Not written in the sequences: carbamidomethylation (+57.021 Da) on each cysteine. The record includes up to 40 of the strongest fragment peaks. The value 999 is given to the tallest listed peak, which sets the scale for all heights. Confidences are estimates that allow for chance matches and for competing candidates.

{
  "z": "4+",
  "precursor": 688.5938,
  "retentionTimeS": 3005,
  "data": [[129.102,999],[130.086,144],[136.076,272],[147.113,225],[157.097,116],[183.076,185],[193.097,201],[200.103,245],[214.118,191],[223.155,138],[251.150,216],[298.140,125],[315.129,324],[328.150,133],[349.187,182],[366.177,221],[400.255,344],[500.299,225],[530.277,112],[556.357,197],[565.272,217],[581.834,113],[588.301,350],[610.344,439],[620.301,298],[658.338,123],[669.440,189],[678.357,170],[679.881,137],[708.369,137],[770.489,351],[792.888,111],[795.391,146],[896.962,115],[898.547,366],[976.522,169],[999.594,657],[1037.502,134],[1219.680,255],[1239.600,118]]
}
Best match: AQDLHLFETLKTDPEAFHQHM[+15.9949]VK
Estimated probability: 90%
Chemical formula: C123H187N33O37S | Monoisotopic mass: 2750.3486 Da | Share of listed intensity explained: 44% | Backbone bonds with an ion: 9 of 22 | Protein: NBAS subunit of NRZ tethering complex (NBAS, A2RRP1) | Taxon: Homo sapiens
Fragment assignments: y1-H2O at 129.102, y10-CH4SO 2+ at 588.301, b3 at 315.129, y10 2+ at 620.301, b2 at 200.103, y1 at 147.113, DLH internal at 366.177, b5 at 565.272, b2-NH3 at 183.076, b6 at 678.357, y6 at 795.391, y1-NH3 at 130.086, y17 2+ at 1037.502, PEA internal at 298.140, y5 at 658.338, y10 at 1239.600, y4 at 530.277

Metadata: The sample originates from Homo sapiens. Sample conditions: clinical group: histologically normal; time: fetal; material: ovary; extract: basic reversed-phase peptide fractionation; method: basic reversed-phase fractionation, LTQ Orbitrap Elite; fraction: 17. The protease used was trypsin. Fragmentation by HCD.